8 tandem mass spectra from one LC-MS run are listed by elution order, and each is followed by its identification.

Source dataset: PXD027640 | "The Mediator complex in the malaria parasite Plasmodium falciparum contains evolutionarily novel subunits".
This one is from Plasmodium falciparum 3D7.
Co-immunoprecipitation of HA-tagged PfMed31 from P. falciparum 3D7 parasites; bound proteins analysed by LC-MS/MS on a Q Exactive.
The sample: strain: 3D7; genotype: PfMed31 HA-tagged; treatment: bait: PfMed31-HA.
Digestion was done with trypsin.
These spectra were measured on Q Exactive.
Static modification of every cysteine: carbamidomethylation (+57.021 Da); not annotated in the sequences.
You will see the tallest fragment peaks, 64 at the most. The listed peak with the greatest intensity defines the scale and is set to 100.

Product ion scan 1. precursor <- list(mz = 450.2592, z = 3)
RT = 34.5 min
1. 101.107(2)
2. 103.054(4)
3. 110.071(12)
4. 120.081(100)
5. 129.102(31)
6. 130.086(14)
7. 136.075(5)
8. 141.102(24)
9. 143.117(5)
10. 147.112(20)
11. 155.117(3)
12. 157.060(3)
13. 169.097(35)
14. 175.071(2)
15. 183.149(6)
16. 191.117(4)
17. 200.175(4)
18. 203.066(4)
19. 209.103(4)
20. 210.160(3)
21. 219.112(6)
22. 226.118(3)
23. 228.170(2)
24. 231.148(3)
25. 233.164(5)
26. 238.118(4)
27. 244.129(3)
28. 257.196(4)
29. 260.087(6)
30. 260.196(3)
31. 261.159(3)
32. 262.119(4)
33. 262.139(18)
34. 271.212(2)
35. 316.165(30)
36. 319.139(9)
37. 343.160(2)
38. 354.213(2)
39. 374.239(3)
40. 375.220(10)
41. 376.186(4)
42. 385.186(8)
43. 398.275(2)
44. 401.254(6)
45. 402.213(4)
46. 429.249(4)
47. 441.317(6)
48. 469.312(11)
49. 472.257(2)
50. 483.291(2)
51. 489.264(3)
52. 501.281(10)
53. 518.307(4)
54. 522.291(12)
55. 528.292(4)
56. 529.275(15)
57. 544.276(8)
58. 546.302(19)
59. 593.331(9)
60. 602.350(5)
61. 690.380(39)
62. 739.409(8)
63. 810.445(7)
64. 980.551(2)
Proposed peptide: KVFNGIPAFLDK [99%]
Modified residues: none; Molecular formula: C65H101N15O16; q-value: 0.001; Taxon: Plasmodium falciparum; Measured neutral mass: 1347.756 Da
Labelled peaks: 147.112 y1 +K, 262.139 y2 +D, 375.220 y3 +L, 522.291 y4 +F, 593.331 y5 +A, 690.380 y6 +P, 228.170 b2 +KV, 546.302 b5 +FNG, 129.102 y1-H2O, 130.086 y1-NH3, 244.129 y2-H2O, 210.160 b2-H2O, 472.257 b4-NH3, 528.292 b5-H2O, 529.275 b5-NH3, 739.409 b7-NH3, 810.445 b8-NH3, 101.107 a1, 200.175 a2, 518.307 a5, 141.102 PA-CO internal, 169.097 PA internal, 191.117 AF-CO internal, 219.112 AF internal, 233.164 FL-CO internal, 261.159 FL internal, 262.119 FN internal, 316.165 PAF internal, 319.139 FNG internal, 376.186 FLD internal, 429.249 IPAF internal, 544.276 PAFLD internal, 120.081 immonium F

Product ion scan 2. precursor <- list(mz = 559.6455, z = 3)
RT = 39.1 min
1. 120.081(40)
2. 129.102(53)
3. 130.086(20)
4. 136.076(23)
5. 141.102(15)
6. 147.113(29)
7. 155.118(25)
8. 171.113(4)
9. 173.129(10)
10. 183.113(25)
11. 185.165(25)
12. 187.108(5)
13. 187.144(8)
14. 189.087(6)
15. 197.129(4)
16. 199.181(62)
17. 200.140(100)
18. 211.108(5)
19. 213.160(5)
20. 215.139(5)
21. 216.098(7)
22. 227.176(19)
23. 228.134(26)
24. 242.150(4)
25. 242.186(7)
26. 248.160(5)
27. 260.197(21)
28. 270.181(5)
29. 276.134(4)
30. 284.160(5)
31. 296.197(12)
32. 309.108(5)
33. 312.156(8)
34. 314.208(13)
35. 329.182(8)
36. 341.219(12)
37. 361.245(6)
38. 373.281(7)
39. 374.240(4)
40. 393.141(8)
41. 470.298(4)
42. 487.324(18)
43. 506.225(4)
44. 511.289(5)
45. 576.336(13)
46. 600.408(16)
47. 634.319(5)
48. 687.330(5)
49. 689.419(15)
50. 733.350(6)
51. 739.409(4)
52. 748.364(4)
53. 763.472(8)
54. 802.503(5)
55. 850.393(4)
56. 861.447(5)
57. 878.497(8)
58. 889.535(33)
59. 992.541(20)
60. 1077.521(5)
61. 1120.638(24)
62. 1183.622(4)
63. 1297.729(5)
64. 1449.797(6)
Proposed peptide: NIDTIKNDYINLLK [98%]
Modified residues: none; Molecular formula: C75H125N19O24; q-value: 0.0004; Taxon: Plasmodium falciparum; Measured neutral mass: 1675.915 Da
Labelled peaks: 147.113 y1 +K, 260.197 y2 +L, 373.281 y3 +L, 187.144 y3²⁺, 487.324 y4 +N, 600.408 y5 +I, 763.472 y6 +Y, 878.497 y7 +D, 992.541 y8 +N, 1120.638 y9 +K, 1449.797 y12 +DTI, 228.134 b2 +NI, 1077.521 b9, 129.102 y1-H2O, 130.086 y1-NH3, 242.186 y2-H2O, 470.298 y4-NH3, 211.108 b2-NH3, 200.140 a2, 341.219 INL internal, 393.141 NDY internal, 506.225 NDYI internal, 136.076 immonium Y

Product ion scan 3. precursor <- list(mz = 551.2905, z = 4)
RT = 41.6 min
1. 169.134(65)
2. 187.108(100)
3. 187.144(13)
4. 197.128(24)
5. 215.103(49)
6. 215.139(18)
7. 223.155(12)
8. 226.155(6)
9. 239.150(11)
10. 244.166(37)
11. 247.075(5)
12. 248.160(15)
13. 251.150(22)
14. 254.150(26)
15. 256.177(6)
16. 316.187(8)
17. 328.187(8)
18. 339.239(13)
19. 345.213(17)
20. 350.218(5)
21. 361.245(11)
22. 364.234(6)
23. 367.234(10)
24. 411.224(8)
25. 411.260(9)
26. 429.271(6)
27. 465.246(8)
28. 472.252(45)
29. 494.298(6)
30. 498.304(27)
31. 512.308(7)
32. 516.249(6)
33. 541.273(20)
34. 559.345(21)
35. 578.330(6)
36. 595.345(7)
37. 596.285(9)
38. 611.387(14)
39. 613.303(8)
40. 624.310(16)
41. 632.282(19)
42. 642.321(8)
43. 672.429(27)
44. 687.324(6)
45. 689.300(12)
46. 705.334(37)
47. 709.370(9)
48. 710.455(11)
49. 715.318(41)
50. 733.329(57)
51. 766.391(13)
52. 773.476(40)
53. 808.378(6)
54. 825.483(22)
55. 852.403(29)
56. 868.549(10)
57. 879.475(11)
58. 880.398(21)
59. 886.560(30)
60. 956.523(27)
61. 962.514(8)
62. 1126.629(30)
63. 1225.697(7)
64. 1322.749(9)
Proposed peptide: VRTDCTFPVGLMDVIHITK [99%]
Modified residues: only the fixed ones; Molecular formula: C97H160N26O28S2; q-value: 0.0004; Taxon: Plasmodium falciparum; Measured neutral mass: 2201.133 Da
Labelled peaks: 248.160 y2 +TK, 361.245 y3 +I, 498.304 y4 +H, 611.387 y5 +I, 710.455 y6 +V, 825.483 y7 +D, 956.523 y8 +M, 1126.629 y10 +GL, 1225.697 y11 +V, 1322.749 y12 +P, 256.177 b2 +VR, 472.252 b4 +TD, 632.282 b5 +C, 733.329 b6 +T, 880.398 b7 +F, 239.150 b2-NH3, 715.318 b6-H2O, 705.334 a6, 852.403 a7, 254.150 PVG internal, 350.218 VIH internal, 364.234 IHI internal, 367.234 PVGL internal, 465.246 DVIH internal, 613.303 PVGLMD internal
Probably co-isolated: DVLTITLTPK [z=2] - 215.103 b2, 244.166 y2, 328.187 b3, 345.213 y3, 559.345 y5, 672.429 y6, 773.476 y7, 886.560 y8

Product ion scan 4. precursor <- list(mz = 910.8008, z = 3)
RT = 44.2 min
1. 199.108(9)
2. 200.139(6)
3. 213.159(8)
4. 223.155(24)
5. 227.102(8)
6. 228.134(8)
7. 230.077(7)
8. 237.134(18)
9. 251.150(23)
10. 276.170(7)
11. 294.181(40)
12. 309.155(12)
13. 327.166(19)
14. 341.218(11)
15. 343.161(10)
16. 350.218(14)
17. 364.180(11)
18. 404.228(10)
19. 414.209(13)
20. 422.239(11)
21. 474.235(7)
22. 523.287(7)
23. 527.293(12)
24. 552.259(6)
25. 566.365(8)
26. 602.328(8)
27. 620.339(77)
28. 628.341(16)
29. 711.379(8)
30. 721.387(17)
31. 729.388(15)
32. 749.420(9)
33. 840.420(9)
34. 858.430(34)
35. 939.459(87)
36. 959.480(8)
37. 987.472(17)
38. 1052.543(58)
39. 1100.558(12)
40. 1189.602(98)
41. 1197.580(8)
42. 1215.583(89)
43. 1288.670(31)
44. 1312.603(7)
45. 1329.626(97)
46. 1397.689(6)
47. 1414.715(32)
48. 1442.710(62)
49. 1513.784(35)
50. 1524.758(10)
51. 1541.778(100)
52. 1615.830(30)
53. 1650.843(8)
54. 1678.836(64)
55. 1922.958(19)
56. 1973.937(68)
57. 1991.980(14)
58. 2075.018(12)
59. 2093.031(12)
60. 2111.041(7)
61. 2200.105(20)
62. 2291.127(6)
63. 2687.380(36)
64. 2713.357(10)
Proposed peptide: RAGELTTEEIDNIVHIMSTPTQFK [99%]
Modified residues: none; Molecular formula: C118H192N32O40S; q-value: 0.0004; Taxon: Plasmodium falciparum; Measured neutral mass: 2729.381 Da
Labelled peaks: 294.181 y2 +FK, 422.239 y3 +Q, 523.287 y4 +T, 620.339 y5 +P, 721.387 y6 +T, 939.459 y8 +MS, 1052.543 y9 +I, 1189.602 y10 +H, 1288.670 y11 +V, 414.209 b4, 527.293 b5 +L, 628.341 b6 +T, 729.388 b7 +T, 858.430 b8 +E, 987.472 b9 +E, 1100.558 b10 +I, 1215.583 b11 +D, 1329.626 b12 +N, 1442.710 b13 +I, 1541.778 b14 +V, 1678.836 b15 +H, 1922.958 b17 +IM, 2111.041 b19 +ST, 276.170 y2-H2O, 404.228 y3-H2O, 602.328 y5-H2O, 711.379 b7-H2O, 840.420 b8-H2O, 1197.580 b11-H2O, 1312.603 b12-NH3, 1524.758 b14-NH3, 1991.980 b18-H2O, 2093.031 b19-H2O, 2291.127 b21-H2O, 959.480 a9, 1414.715 a13, 1513.784 a14, 1650.843 a15, 199.108 TP internal, 200.139 NI-CO internal, 213.159 IV internal, 223.155 HI-CO internal, 228.134 NI internal, 230.077 DN internal, 237.134 VH internal, 251.150 HI internal, 309.155 PTQ-H2O internal, 327.166 PTQ internal, 343.161 IDN internal, 350.218 IVH internal, 474.235 PTQF internal

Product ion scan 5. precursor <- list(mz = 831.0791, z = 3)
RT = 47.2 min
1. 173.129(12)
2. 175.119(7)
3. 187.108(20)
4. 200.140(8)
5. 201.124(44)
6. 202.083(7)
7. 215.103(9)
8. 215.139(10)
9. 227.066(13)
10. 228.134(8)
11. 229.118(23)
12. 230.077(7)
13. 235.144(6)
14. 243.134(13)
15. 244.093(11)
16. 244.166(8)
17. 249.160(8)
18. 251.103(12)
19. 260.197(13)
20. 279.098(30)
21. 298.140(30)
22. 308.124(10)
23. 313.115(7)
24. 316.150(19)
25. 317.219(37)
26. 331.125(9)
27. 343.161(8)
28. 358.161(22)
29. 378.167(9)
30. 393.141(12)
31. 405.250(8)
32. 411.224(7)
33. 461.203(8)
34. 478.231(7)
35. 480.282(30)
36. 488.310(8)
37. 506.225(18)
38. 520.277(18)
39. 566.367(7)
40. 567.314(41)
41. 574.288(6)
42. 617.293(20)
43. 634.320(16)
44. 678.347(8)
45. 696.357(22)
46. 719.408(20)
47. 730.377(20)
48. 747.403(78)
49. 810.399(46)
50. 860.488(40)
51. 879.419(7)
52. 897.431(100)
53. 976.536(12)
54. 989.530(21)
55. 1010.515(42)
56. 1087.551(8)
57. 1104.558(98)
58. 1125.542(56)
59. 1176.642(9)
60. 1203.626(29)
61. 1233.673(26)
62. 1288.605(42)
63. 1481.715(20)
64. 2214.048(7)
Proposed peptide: KIYDNILEDVYDLSNESYGIK [99%]
Modified residues: none; Molecular formula: C112H171N25O39; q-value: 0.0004; Taxon: Plasmodium falciparum; Measured neutral mass: 2490.215 Da
Labelled peaks: 260.197 y2 +IK, 317.219 y3 +G, 480.282 y4 +Y, 567.314 y5 +S, 696.357 y6 +E, 810.399 y7 +N, 897.431 y8 +S, 1010.515 y9 +L, 1125.542 y10 +D, 1288.605 y11 +Y, 405.250 b3 +KIY, 520.277 b4 +D, 634.320 b5 +N, 747.403 b6 +I, 860.488 b7 +L, 989.530 b8 +E, 1104.558 b9 +D, 1203.626 b10 +V, 1481.715 b12 +YD, 678.347 y6-H2O, 879.419 y8-H2O, 617.293 b5-NH3, 730.377 b6-NH3, 719.408 a6, 173.129 LS-CO internal, 187.108 DV-CO internal, 200.140 NI-CO internal, 201.124 LS internal, 202.083 SN internal, 215.103 DV internal, 215.139 LE-CO internal, 228.134 NI internal, 230.077 DN internal, 243.134 LE internal, 244.093 NE internal, 251.103 SY internal, 279.098 YD internal, 308.124 SYG internal, 313.115 SNE-H2O internal, 331.125 SNE internal, 343.161 DNI internal, 358.161 LED internal, 378.167 DVY internal, 393.141 YDN internal, 506.225 IYDN internal
Probably co-isolated: DLSIGSIDPYIVELK [z=2] - 229.118 b2, 316.150 b3, 488.310 y4, 976.536 y8, 1233.673 y11

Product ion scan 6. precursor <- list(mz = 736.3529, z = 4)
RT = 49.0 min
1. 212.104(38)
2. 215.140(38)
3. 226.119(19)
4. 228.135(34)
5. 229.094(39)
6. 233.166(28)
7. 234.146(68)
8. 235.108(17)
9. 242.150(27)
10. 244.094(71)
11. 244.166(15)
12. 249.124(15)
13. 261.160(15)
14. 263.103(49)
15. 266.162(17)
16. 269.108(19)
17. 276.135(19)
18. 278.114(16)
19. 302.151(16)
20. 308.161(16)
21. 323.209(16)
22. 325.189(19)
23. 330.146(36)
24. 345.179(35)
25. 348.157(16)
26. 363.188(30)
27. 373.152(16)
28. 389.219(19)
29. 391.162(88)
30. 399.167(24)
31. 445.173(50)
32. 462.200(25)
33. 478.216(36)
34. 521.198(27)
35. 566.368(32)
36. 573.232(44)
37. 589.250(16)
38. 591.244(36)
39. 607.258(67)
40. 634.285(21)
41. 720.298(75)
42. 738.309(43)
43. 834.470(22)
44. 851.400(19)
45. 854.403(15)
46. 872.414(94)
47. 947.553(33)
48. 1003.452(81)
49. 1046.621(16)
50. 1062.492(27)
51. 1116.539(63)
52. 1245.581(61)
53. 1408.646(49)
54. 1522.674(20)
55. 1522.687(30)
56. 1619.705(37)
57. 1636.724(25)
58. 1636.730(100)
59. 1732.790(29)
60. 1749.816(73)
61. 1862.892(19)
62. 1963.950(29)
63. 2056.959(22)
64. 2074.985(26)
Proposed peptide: EAFDQFLQTLLNNYEIMHKEDESK [99%]
Modified residues: none; Molecular formula: C130H196N32O44S; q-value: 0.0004; Taxon: Plasmodium falciparum; Measured neutral mass: 2941.382 Da
Labelled peaks: 234.146 y2 +SK, 363.188 y3 +E, 478.216 y4 +D, 607.258 y5 +E, 872.414 y7 +HK, 1003.452 y8 +M, 1116.539 y9 +I, 1245.581 y10 +E, 1408.646 y11 +Y, 1522.687 y12 +N, 1636.724 y13 +N, 1749.816 y14 +L, 1862.892 y15 +L, 1963.950 y16 +T, 348.157 b3 +EAF, 591.244 b5 +DQ, 738.309 b6 +F, 851.400 b7 +L, 345.179 y3-H2O, 589.250 y5-H2O, 854.403 y7-H2O, 1619.705 y13-NH3, 1732.790 y14-NH3, 2074.985 y17-NH3, 330.146 b3-H2O, 445.173 b4-H2O, 573.232 b5-H2O, 720.298 b6-H2O, 1062.492 b9-H2O, 215.140 TL internal, 228.135 LN internal, 229.094 NN internal, 233.166 FL-CO internal, 235.108 FD-CO internal, 242.150 LQ internal, 244.094 DQ internal, 261.160 FL internal, 263.103 FD internal, 266.162 HK internal, 269.108 MH internal, 276.135 QF internal, 278.114 NY internal, 389.219 QFL internal, 391.162 FDQ internal, 462.200 AFDQ internal, 521.198 NNYE internal

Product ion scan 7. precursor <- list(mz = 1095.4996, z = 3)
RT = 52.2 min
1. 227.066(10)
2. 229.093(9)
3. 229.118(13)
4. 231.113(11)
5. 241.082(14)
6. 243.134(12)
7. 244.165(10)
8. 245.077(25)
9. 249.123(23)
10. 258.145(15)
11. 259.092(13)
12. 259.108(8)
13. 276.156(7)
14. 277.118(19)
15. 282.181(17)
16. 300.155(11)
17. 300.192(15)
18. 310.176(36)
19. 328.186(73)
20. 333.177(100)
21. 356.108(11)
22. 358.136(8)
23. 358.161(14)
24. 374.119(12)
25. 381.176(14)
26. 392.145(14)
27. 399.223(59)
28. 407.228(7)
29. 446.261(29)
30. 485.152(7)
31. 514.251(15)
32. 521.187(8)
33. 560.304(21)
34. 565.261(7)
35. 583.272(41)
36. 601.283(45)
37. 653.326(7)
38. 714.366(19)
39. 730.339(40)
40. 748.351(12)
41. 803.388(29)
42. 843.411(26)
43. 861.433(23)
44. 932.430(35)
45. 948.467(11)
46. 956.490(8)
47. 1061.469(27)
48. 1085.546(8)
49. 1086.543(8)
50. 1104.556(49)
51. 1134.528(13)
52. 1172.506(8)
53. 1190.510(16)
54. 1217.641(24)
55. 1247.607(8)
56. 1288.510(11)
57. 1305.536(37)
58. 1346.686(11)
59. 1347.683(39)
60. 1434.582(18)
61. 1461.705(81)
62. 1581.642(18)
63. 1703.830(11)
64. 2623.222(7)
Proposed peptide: (ac)-ATLADSFLKDLEDLEFEDEEEENNIGEK [99%]
Modified residues: acetylation on the N-terminus; Molecular formula: C141H214N32O58; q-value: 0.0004; Taxon: Plasmodium falciparum; Measured neutral mass: 3283.477 Da
Labelled peaks: 276.156 y2 +EK, 333.177 y3 +G, 446.261 y4 +I, 560.304 y5 +N, 803.388 y7 +EN, 932.430 y8 +E, 1061.469 y9 +E, 1190.510 y10 +E, 1305.536 y11 +D, 1434.582 y12 +E, 1581.642 y13 +F, 328.186 b3 +(ac)-ATL, 399.223 b4 +A, 514.251 b5 +D, 601.283 b6 +S, 748.351 b7 +F, 861.433 b8 +L, 1104.556 b10 +KD, 1217.641 b11 +L, 1346.686 b12 +E, 1461.705 b13 +D, 1703.830 b15 +LE, 258.145 y2-H2O, 1172.506 y10-H2O, 1288.510 y11-NH3, 310.176 b3-H2O, 583.272 b6-H2O, 730.339 b7-H2O, 1086.543 b10-H2O, 300.192 a3, 227.066 ED-H2O internal, 229.093 NN internal, 229.118 DL internal, 241.082 EE-H2O internal, 243.134 LE internal, 245.077 ED internal, 249.123 EF-CO internal, 259.092 EE internal, 259.108 EF-H2O internal, 277.118 EF internal, 300.155 LAD internal, 356.108 EDE-H2O internal, 358.136 ENN internal, 358.161 DLE internal, 374.119 EDE internal, 392.145 FED internal, 521.187 EFED internal

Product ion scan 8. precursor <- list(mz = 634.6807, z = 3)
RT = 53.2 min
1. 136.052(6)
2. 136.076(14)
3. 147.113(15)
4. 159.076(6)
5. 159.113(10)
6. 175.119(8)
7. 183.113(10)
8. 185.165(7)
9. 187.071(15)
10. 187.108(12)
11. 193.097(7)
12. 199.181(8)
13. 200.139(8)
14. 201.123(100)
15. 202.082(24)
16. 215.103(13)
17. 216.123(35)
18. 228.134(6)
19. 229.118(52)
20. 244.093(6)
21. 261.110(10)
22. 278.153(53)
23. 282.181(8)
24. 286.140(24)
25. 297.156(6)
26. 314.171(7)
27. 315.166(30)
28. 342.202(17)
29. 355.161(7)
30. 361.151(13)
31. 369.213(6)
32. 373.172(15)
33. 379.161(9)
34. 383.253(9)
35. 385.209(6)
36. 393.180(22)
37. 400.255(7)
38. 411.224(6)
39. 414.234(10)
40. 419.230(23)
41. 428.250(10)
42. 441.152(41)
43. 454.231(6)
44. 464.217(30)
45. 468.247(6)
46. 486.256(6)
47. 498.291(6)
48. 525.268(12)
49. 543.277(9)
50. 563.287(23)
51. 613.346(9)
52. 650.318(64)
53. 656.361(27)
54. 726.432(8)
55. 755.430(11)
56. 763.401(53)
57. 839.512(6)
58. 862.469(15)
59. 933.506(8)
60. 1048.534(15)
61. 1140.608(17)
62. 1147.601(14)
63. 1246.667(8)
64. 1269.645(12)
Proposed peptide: DLLSNIVVDAVLSVADMK [99%]
Modified residues: none; Molecular formula: C83H144N20O28S; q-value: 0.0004; Taxon: Plasmodium falciparum; Measured neutral mass: 1901.020 Da
Labelled peaks: 147.113 y1 +K, 278.153 y2 +M, 393.180 y3 +D, 464.217 y4 +A, 563.287 y5 +V, 650.318 y6 +S, 763.401 y7 +L, 862.469 y8 +V, 933.506 y9 +A, 1048.534 y10 +D, 1147.601 y11 +V, 1246.667 y12 +V, 229.118 b2 +DL, 342.202 b3 +L, 543.277 b5 +SN, 656.361 b6 +I, 755.430 b7 +V, 411.224 b4-H2O, 525.268 b5-H2O, 201.123 a2, 159.113 SV-CO internal, 187.108 SV internal, 200.139 NI-CO internal, 202.082 SN internal, 215.103 VD internal, 228.134 NI internal, 286.140 VDA internal, 297.156 LSN-H2O internal, 314.171 VVD internal, 315.166 LSN internal, 373.172 SVAD internal, 385.209 VVDA internal, 414.234 SNIV internal, 428.250 LLSN internal
Probably co-isolated: ADGYIIEGDELLFYKR [z=3] - 175.119 y1, 187.071 b2, 244.093 b3, 613.346 y4, 726.432 y5, 839.512 y6, 1140.608 y9, 1269.645 y10